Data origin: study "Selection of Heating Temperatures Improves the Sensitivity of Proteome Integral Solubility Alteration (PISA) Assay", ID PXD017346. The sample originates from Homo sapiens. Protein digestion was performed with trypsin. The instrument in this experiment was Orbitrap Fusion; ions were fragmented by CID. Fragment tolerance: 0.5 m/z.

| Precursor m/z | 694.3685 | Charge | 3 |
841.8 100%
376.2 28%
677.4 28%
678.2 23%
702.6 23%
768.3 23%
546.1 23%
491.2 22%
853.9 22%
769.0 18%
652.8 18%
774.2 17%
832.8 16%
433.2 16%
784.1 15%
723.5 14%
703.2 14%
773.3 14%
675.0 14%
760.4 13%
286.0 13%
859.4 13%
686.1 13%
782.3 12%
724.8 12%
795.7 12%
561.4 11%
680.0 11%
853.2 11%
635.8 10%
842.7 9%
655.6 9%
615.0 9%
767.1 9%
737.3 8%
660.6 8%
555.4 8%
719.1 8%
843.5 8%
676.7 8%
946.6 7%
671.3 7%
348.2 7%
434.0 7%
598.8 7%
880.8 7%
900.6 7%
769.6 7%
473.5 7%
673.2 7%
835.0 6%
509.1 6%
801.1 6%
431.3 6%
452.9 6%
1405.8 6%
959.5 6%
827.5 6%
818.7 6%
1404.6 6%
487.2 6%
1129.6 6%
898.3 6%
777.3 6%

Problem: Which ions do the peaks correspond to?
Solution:
m/z 376.2: y1
m/z 677.4: y3
m/z 768.3: y12++
m/z 491.2: y2
m/z 853.9: b16++ or y14++
m/z 433.2: b4
m/z 703.2: b14++
m/z 724.8: y11++
m/z 946.6: y6
m/z 348.2: a3
m/z 1405.8: b14 iso1
m/z 1404.6: b14

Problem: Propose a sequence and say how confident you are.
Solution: [Acetyl]-ADFGISAGQFVAVVWDK[TMT6plex] (very strong)

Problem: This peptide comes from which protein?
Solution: Anamorsin (CIAPIN1, Q6FI81), residues 2 to 18.

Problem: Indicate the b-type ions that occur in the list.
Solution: b4 and b14.